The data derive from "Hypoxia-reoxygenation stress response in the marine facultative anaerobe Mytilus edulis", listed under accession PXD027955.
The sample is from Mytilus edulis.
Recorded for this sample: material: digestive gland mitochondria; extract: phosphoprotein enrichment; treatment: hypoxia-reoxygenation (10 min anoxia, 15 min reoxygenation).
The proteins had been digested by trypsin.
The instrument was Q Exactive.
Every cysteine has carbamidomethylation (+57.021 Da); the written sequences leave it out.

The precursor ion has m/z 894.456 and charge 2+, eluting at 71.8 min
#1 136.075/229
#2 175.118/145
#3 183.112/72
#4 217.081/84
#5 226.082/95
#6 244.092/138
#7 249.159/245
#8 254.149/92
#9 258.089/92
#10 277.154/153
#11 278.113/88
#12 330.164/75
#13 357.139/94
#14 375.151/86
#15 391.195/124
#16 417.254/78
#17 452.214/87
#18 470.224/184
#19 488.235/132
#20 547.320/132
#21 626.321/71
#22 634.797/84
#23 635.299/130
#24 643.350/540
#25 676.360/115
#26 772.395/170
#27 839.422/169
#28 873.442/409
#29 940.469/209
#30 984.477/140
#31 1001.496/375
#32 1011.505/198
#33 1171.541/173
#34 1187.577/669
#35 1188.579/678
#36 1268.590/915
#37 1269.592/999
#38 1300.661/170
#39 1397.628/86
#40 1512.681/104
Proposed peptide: LSASEIWQTEPENKR (90%)
Mods: none
Formula: C77H122N22O27
Theoretical neutral mass: 1786.8850 Da
Matched intensity: 46%
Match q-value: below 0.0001
Protein: Amine oxidase (MEDL_63363, A0A8S3VA73)
Location: 866-880
Observed mass: 1786.897 Da
Fragment assignments: 175.118 y1 | 183.112 b2-H2O | 254.149 b3-H2O | 330.164 internal-SEI | 375.151 internal-SASE | 417.254 y3 | 470.224 b5-H2O | 488.235 b5 | 626.321 y5-NH3 | 643.350 y5 | 772.395 y6 | 873.442 y7 | 984.477 y8-NH3 | 1001.496 y8 | 1187.577 y9 | 1188.579 y9 M+1 | 1300.661 y10
Probable co-eluting peptide: LYNEPCATYETASLR, 2+, precursor 894.42. Ions: 277.154 b2 | 391.195 b3 | 547.320 y5 | 676.360 y6 | 839.422 y7 | 940.469 y8 | 1011.505 y9 | 1171.541 y10 | 1268.590 y11 | 1397.628 y12